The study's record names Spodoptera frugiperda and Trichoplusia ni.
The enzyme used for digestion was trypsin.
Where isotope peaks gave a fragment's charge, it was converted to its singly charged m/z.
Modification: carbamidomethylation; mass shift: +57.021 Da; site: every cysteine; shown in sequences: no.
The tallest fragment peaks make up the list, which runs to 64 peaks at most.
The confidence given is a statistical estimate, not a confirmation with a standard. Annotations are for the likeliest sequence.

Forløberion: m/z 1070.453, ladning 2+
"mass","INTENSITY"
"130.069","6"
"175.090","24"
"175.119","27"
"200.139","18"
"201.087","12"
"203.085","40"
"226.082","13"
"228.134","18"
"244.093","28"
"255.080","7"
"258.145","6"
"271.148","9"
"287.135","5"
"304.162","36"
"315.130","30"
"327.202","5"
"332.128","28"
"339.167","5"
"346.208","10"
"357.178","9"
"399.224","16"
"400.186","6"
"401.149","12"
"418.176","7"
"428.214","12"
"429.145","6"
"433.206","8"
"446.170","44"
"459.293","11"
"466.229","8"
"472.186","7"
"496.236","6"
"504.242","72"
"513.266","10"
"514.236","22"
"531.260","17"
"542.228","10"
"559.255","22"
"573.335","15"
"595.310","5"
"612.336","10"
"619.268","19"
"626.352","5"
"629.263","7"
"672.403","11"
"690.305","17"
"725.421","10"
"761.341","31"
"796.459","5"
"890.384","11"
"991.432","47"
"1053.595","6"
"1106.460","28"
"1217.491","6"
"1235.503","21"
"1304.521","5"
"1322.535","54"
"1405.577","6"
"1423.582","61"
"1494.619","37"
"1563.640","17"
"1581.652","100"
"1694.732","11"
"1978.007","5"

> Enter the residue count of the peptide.
20 amino acid residues.

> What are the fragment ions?
175.12 y1 +R, 304.16 y2 +E, 433.21 y3 +E, 504.24 y4 +A, 619.27 y5 +D, 690.31 y6 +A, 761.34 y7 +A, 890.38 y8 +E, 991.43 y9 +T, 1106.46 y10 +D, 1235.50 y11 +E, 1322.54 y12 +S, 1423.58 y13 +T, 1494.62 y14 +A, 1581.65 y15 +S, 1694.73 y16 +I, 203.09 b2 +MA, 332.13 b3 +E, 446.17 b4 +N, 559.26 b5 +I, 287.14 y2-NH3, 1217.49 y11-H2O, 1304.52 y12-H2O, 1405.58 y13-H2O, 1563.64 y15-H2O, 429.15 b4-NH3, 542.23 b5-NH3, 629.26 b6-NH3, 175.09 a2, 418.18 a4, 531.26 a5, 200.14 internal NI-CO, 201.09 internal AE, 226.08 internal EN-H2O, 228.13 internal NI, 244.09 internal EN, 315.13 internal AEN, 339.17 internal ENI-H2O, 357.18 internal ENI, 428.21 internal AENI

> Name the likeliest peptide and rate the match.
MAENISATSEDTEAADAEER, almost certain, 99%